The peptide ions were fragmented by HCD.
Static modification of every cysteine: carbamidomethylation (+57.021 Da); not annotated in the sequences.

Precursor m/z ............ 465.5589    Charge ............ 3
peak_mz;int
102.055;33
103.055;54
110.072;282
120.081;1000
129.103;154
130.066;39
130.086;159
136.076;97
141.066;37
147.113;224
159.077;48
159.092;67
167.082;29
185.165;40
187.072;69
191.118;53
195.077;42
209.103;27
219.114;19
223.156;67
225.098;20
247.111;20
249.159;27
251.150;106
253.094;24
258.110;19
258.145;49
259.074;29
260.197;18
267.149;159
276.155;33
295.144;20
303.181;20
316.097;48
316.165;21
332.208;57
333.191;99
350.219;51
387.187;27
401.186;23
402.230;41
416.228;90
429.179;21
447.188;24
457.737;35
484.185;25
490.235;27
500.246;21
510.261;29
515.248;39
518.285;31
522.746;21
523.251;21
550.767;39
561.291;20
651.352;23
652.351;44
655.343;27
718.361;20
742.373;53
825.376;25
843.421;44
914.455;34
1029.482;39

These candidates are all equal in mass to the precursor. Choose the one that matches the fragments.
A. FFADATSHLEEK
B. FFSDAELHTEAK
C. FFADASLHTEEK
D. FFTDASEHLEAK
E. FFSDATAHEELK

Which one? A, FFADATSHLEEK.

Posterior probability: 99%
Fragment ions:
120.081 → F immonium
110.072 → H immonium
147.113 → y1
267.149 → a2
130.086 → y1-NH3
129.103 → y1-H2O
251.150 → int(HL)
187.072 → int(AD)
223.156 → int(HL-CO)
191.118 → int(FA-CO)
742.373 → y6
258.145 → y2-H2O
159.077 → int(AD-CO)
843.421 → y7
130.066 → y2-NH3++
515.248 → y9++
550.767 → y10++
1029.482 → y9
457.737 → y8++
914.455 → y8
102.055 → E immonium
276.155 → y2
518.285 → y4
387.187 → y3-H2O
655.343 → y5
295.144 → b2
225.098 → int(SH)
258.110 → int(ADA)
219.114 → int(FA)